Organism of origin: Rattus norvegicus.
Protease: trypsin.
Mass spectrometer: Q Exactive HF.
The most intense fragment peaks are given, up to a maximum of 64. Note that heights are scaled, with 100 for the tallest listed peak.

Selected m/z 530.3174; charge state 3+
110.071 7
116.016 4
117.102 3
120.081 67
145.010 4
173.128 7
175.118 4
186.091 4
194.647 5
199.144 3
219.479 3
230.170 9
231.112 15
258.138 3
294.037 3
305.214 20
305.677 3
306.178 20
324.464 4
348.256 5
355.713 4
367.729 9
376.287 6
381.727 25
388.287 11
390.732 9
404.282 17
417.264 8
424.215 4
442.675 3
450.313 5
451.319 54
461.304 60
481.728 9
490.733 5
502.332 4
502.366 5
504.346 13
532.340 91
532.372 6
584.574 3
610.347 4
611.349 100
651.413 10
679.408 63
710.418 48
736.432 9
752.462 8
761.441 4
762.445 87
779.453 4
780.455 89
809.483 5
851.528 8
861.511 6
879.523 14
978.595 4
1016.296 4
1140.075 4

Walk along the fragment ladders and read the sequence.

The neutral mass of the precursor (m/z 530.3174, 3+) is 1587.930 Da.

y series from the C-terminal end, starting value H2O + H+ (19.018):
y1 451.319: +432.301 = K(+304.21)
y2 611.349: +160.030 = C(+57.02)
y3 710.418: +99.069 = V
y4 809.483: +99.065 = V
What remains between the final y ion and the whole peptide (MH+)? 779.45 = an unassigned stretch

Beginning at a proton (1.007), read the b ions from the N-terminus:
b1 404.282: +403.275 = V with the terminal +304.21
b2 461.304: +57.022 = G
b3 532.340: +71.036 = A
b4 679.408: +147.068 = F
b5 780.455: +101.047 = T
b6 879.523: +99.068 = V
b7 978.595: +99.072 = V
Spacing between the final b ion and MH+ minus water: 592.33 = a gap that could be C(+57.02) + K(+304.21)

[TMTpro]-VGAFTVVC[Carbamidomethyl]K[TMTpro] is the matched peptide, and its calculated mass is 1587.930 Da.

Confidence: 99%
Ion assignments: {"y_1": 451.319, "y_2": 611.349, "y_2 2+": 306.178, "y_3": 710.418, "y_3 2+": 355.713, "y_4": 809.483, "b_1": 404.282, "b_2": 461.304, "b_3": 532.340, "b_4": 679.408, "b_5": 780.455, "b_6": 879.523, "b_7": 978.595, "b_5-H2O": 762.445, "b_6-H2O": 861.511, "a_1": 376.287, "a_3": 504.346, "a_4": 651.413, "a_5": 752.462, "a_6": 851.528, "int. VV": 199.144, "F immonium": 120.081, "intact tag": 305.214}